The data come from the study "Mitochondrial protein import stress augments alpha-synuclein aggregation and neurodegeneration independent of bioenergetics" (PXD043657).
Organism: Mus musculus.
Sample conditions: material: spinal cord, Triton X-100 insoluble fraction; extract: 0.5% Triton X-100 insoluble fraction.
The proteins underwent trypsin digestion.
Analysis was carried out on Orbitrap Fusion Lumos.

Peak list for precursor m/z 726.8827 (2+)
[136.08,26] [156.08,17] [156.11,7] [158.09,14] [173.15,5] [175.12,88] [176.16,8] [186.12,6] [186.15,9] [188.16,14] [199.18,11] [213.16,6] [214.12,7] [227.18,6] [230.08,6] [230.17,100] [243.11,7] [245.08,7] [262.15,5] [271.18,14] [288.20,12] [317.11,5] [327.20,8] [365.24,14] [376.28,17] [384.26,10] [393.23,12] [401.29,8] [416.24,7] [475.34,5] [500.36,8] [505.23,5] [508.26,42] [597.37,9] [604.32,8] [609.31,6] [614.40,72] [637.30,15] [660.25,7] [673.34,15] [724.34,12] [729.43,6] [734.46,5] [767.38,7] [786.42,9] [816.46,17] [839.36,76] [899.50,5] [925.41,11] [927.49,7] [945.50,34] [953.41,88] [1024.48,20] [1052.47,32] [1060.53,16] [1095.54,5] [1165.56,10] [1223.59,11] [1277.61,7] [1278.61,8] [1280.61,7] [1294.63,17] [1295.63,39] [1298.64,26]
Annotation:
- y1, 175.12
- y2, 288.20
- y3, 401.29
- y4, 500.36
- y5, 614.40
- y6, 729.43
- y7, 816.46
- y8, 945.50
- y9, 1060.53
- b1, 393.23
- b2, 508.26
- b3, 637.30
- b4, 724.34
- b5, 839.36
- b6, 953.41
- b7, 1052.47
- b8, 1165.56
- y1-NH3, 158.09
- y2-NH3, 271.18
- y3-NH3, 384.26
- y5-NH3, 597.37
- y8-H2O, 927.49
- a1, 365.24
- a3, 609.31
- a6, 925.41
- a7, 1024.48
- internal-NV-CO, 186.12
- internal-LI-CO, 199.18
- internal-VL, 213.16
- internal-NV, 214.12
- internal-LI, 227.18
- internal-DN, 230.08
- internal-DE, 245.08
- internal-SDN, 317.11
- internal-NVL, 327.20
- imm(Y), 136.08
- tag ion, 230.17
Plausible peptides:
1. (tmt)-YDESDNVLIR (99%)
Modifications: a TMT 6/10/11-plex tag on the N-terminus; Molecular formula: C60[13C]4H102N15[15N]O22; Theoretical neutral mass: 1451.7459 Da; Error: +3.4 ppm; Intensity explained: 75%; Cleavages seen: 9 of 9; Protein: Mitochondrial import inner membrane translocase subunit TIM44 (Timm44, O35857); Order not fixed by the main ion series: none